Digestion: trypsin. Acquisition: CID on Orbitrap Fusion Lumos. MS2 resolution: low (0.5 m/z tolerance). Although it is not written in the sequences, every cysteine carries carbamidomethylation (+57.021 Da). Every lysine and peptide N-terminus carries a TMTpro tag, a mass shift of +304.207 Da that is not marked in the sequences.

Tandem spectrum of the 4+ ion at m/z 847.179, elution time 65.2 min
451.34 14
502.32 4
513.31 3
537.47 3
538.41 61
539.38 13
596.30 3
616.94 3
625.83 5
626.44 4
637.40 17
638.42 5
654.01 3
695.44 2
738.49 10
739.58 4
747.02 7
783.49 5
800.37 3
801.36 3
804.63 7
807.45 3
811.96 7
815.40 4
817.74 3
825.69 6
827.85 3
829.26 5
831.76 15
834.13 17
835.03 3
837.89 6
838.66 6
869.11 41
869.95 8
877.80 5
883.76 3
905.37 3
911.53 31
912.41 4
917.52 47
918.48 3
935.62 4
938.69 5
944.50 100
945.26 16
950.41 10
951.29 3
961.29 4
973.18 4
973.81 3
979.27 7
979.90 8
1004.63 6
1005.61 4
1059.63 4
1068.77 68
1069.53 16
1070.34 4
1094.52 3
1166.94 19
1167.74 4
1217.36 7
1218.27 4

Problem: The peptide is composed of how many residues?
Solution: A total of 26 residues.

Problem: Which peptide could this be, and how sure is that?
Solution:
1. DAQSLSEDRGEDEPSSQPVTSQTVSK: 99%

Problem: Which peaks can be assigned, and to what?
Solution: {"451.34": "y_1", "538.41": "y_2", "637.40": "y_3", "738.49": "y_4", "825.69": "y_13++", "869.11": "b_13++", "917.52": "b_14++", "1004.63": "b_16++", "1068.77": "b_17++", "1166.94": "b_19++", "539.38": "y_2 isotope", "638.42": "y_3 isotope", "739.58": "y_4 isotope"}

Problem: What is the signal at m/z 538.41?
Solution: What appears at m/z 538.41 is y_2, namely the last 2 residues (SK), charge 1+.

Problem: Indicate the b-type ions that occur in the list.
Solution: b13, b14, b16, b17 and b19.

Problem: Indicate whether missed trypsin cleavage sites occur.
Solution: 1: after R9.

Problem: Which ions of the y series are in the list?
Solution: y1, y2, y3, y4 and y13.